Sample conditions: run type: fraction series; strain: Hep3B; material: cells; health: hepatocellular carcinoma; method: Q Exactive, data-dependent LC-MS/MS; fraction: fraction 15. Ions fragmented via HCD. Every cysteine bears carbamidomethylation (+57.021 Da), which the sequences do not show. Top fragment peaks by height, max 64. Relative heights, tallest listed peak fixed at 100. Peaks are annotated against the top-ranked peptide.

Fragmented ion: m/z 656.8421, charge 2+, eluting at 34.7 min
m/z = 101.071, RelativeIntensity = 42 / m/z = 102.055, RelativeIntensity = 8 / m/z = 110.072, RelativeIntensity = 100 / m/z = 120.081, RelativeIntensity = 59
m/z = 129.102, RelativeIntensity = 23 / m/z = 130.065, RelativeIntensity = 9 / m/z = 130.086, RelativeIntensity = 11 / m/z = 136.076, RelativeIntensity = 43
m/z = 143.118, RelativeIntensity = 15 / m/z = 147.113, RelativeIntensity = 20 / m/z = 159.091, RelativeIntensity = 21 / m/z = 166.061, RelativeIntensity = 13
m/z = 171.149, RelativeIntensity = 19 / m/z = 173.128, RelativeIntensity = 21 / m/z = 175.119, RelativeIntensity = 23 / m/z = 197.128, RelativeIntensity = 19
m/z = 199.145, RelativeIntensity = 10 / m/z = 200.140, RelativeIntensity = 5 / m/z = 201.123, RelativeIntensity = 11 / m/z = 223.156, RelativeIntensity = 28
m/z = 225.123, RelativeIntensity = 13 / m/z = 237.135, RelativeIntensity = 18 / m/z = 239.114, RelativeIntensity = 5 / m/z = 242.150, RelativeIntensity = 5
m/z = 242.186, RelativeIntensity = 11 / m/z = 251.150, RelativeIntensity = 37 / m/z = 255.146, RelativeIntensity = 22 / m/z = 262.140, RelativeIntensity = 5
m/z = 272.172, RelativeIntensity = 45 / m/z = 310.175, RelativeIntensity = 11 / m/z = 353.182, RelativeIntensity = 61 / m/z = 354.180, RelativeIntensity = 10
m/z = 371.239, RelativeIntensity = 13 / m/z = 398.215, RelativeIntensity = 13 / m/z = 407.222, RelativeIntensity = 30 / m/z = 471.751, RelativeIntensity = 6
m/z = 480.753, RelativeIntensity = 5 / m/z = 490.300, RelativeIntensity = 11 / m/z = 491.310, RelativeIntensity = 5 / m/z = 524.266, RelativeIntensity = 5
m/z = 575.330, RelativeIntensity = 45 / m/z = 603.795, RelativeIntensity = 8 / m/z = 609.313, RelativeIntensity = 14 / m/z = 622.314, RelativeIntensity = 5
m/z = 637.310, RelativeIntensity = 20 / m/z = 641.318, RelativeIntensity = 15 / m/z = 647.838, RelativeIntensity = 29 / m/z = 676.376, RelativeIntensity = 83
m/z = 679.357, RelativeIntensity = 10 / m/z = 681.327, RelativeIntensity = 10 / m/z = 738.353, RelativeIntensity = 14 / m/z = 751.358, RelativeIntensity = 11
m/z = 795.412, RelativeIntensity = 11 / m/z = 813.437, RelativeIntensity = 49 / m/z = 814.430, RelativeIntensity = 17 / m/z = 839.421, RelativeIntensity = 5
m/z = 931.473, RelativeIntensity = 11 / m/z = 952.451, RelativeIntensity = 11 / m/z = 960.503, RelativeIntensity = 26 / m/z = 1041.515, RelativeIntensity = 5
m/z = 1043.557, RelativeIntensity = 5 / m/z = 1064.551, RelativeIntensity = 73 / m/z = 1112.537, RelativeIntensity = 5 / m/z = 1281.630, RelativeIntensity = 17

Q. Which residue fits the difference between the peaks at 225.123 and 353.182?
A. The residue mass of glutamine (Q) is 128.059, which matches the gap of 128.059.

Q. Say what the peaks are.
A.
175.119 y1
272.172 y2
371.239 y3
575.330 y5
676.376 y6
813.437 y7
407.222 y7++
960.503 y8
480.753 y8++
225.123 b2
353.182 b3
637.310 b5
738.353 b6
1041.515 b9
255.146 y2-NH3
398.215 y7-H2O++
471.751 y8-H2O++
197.128 a2
609.313 a5
647.838 precursor-H2O++
239.114 internal HT
242.150 internal IQ
101.071 Q immonium
110.072 H immonium
120.081 F immonium

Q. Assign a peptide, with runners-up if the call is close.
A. [-17.0265]-QIQFHTGFVPR
Estimated confidence: 99%